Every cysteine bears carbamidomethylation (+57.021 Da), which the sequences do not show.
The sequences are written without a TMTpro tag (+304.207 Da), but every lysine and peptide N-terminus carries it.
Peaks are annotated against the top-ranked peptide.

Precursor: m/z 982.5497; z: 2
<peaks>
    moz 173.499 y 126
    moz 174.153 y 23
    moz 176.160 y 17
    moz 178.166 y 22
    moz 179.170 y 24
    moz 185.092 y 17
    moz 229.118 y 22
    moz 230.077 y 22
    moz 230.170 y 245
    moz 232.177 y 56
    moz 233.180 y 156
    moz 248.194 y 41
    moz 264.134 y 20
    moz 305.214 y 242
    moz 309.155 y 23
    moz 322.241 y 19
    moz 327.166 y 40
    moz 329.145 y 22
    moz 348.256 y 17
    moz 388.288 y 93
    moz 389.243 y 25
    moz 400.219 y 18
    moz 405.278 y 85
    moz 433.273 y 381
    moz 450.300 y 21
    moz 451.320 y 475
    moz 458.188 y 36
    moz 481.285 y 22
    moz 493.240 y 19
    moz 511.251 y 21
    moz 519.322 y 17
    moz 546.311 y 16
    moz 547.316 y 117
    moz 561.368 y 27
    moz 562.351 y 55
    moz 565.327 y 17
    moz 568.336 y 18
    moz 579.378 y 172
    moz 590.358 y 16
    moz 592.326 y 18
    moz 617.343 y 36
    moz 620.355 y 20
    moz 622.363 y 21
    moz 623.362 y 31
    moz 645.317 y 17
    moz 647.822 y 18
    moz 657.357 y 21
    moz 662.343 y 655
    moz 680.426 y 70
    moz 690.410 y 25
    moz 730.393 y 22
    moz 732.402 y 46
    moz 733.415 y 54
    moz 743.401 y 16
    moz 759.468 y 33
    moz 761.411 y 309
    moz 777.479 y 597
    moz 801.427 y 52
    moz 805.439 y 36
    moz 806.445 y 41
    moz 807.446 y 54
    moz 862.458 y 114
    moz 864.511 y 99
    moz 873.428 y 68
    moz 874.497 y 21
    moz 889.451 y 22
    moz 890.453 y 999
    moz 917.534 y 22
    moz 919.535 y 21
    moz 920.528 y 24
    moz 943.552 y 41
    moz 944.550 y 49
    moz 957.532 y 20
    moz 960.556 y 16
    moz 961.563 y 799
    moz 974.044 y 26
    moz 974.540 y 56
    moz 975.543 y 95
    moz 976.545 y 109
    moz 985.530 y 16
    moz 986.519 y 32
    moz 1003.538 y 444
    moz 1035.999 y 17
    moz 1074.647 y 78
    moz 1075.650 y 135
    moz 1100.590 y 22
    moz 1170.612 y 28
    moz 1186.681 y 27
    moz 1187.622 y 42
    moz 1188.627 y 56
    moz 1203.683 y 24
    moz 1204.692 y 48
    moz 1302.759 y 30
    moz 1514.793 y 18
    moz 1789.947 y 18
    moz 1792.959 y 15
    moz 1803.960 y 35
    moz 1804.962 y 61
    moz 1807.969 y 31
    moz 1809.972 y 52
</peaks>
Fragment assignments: 451.320 y1 | 579.378 y2 | 680.426 y3 | 777.479 y4 | 864.511 y5 | 961.563 y6 | 481.285 y6++ | 1074.647 y7 | 1203.683 y8 | 1302.759 y9 | 433.273 b1 | 547.316 b2 | 662.343 b3 | 761.411 b4 | 890.453 b5 | 1003.538 b6 | 1100.590 b7 | 1187.622 b8 | 561.368 y2-H2O | 562.351 y2-NH3 | 759.468 y4-H2O | 943.552 y6-H2O | 1514.793 y11-NH3 | 645.317 b3-NH3 | 743.401 b4-H2O | 873.428 b5-NH3 | 985.530 b6-H2O | 986.519 b6-NH3 | 405.278 a1 | 519.322 a2 | 733.415 a4 | 862.458 a5 | 975.543 a6 | 974.044 parent-NH3++ | 185.092 int. PS | 229.118 int. VE | 230.077 int. ND | 309.155 int. PTQ-H2O | 327.166 int. PTQ | 329.145 int. NDV | 458.188 int. NDVE | 511.251 int. PSPTQ | 305.214 cleaved tag | 944.550 y6-H2O 13C | 974.540 parent-NH3++ 13C | 976.545 a6 13C | 1188.627 b8 13C
Rank 1: QNDVEIPSPTQK
Confidence in the match: near certain
Modifications: only the fixed ones
Chemical formula: C73[13C]14H144N18[15N]4O28
Share of listed intensity explained: 77%
Cleavages seen: 11 of 11
Neutral mass: 1963.085 Da

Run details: Material from Rattus norvegicus was analysed. The sample: material: whole brain. Digest: trypsin. Instrument used: Orbitrap Fusion. Fragmentation used: HCD.